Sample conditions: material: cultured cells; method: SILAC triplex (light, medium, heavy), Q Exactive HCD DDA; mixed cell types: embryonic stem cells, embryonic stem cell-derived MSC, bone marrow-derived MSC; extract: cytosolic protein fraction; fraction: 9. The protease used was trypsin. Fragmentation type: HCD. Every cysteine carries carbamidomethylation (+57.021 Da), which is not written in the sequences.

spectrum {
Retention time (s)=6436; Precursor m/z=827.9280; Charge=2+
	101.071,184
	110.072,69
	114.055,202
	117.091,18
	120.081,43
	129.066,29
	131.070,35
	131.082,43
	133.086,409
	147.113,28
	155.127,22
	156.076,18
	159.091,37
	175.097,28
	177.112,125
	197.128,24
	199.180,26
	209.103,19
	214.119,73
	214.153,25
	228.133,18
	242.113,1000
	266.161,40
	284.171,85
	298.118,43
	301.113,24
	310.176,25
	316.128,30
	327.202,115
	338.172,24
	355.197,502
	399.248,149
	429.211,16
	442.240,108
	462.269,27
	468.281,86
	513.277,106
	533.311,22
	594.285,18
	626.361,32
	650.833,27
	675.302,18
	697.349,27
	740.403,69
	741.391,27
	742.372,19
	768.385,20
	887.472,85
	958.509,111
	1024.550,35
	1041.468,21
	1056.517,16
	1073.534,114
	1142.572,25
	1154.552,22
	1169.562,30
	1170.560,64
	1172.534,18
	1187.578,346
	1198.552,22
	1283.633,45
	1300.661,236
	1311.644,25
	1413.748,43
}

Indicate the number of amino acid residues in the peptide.
15 residues in total.

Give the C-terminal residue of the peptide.
K, lysine.

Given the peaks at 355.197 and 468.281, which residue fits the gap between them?
The gap comes to 113.084. The residue that fits is leucine or isoleucine (L/I), residue mass 113.084.

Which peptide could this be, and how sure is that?
[Acetyl]-AQIINDAFNLASAHK (99%)

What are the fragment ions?
242.113 -> b2, 355.197 -> b3, 1187.578 -> y11, 1300.661 -> b12, 114.055 -> b1, 101.071 -> immonium Q, 327.202 -> a3, 1073.534 -> y10, 958.509 -> y9, 442.240 -> y4, 513.277 -> y5, 468.281 -> b4, 284.171 -> y2, 887.472 -> y8, 214.119 -> a2, 740.403 -> y7, 110.072 -> immonium H, 1170.560 -> y11-NH3, 1283.633 -> b12-NH3, 1413.748 -> y13, 120.081 -> immonium F, 266.161 -> y2-H2O, 626.361 -> y6, 1169.562 -> y11-H2O, 147.113 -> y1, 650.833 -> y12²⁺, 697.349 -> b6, 1142.572 -> b10, 301.113 -> internal NDA, 338.172 -> b3-NH3, 768.385 -> b7, 209.103 -> internal AH, 228.133 -> internal IN, 1056.517 -> y10-NH3

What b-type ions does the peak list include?
b1, b2, b3, b4, b6, b7, b10 and b12.

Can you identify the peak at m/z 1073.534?
m/z 1073.534, ion y10, the last 10 residues (DAFNLASAHK), charge 1+.

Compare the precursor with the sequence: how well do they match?
The error is -3.6 ppm relative to the theoretical m/z of 827.9310.

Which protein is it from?
Aminopeptidase N (ANPEP, P15144), residues 659 to 673.